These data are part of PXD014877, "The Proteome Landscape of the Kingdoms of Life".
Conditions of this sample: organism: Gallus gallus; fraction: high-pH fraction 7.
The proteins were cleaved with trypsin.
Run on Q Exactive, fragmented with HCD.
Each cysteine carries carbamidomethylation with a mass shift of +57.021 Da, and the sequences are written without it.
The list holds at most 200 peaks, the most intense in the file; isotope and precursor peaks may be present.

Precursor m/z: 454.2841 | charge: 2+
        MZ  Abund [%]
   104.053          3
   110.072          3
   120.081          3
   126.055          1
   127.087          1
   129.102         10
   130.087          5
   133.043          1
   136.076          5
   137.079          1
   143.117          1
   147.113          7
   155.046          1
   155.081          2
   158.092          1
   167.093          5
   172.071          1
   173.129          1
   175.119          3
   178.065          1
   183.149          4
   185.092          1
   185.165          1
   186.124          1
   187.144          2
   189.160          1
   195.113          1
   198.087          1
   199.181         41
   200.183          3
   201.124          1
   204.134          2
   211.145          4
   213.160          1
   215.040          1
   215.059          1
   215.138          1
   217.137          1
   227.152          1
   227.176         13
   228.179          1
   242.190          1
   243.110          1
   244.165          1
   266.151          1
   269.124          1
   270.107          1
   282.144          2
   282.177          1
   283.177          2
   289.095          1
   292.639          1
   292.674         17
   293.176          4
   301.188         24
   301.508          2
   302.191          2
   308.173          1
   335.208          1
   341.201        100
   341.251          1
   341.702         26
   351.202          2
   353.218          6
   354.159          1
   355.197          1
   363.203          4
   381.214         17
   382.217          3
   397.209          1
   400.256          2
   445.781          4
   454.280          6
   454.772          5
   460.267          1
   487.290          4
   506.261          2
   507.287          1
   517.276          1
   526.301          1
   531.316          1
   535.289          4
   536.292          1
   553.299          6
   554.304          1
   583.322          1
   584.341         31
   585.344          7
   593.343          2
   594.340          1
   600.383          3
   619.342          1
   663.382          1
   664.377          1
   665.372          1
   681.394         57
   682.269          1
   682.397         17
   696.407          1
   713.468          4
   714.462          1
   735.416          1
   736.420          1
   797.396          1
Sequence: ILPPSVPGK (confident, 99%)
Molecular formula: C43H74N10O11; Theoretical neutral mass: 906.5539 Da; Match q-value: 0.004; Taxon: Gallus gallus; Observed mass: 906.554 Da; Stretches of unproven order: none
Identified fragments: 147.11 -> y1+; 204.13 -> y2+; 301.19 -> y3+; 400.26 -> y4+; 487.29 -> y5+; 584.34 -> y6+; 292.67 -> y6++; 681.39 -> y7+; 341.20 -> y7++; 227.18 -> b2+; 129.10 -> y1-H2O+; 130.09 -> y1-NH3+; 186.12 -> y2-H2O+; 283.18 -> y3-H2O+; 663.38 -> y7-H2O+; 199.18 -> a2+; 127.09 -> internal-PG-CO; 155.08 -> internal-PG; 183.15 -> internal-LP-CO; 185.09 -> internal-PS; 195.11 -> internal-PP; 211.15 -> internal-LP; 282.14 -> internal-PPS; 381.21 -> internal-PPSV; 535.29 -> internal-PPSVPG; 200.18 -> a2+ M+1; 228.18 -> b2+ M+1; 293.18 -> y6++ M+1; 302.19 -> y3+ M+1; 341.70 -> y7++ M+1; 382.22 -> internal-PPSV M+1; 536.29 -> internal-PPSVPG M+1; 585.34 -> y6+ M+1; 682.40 -> y7+ M+1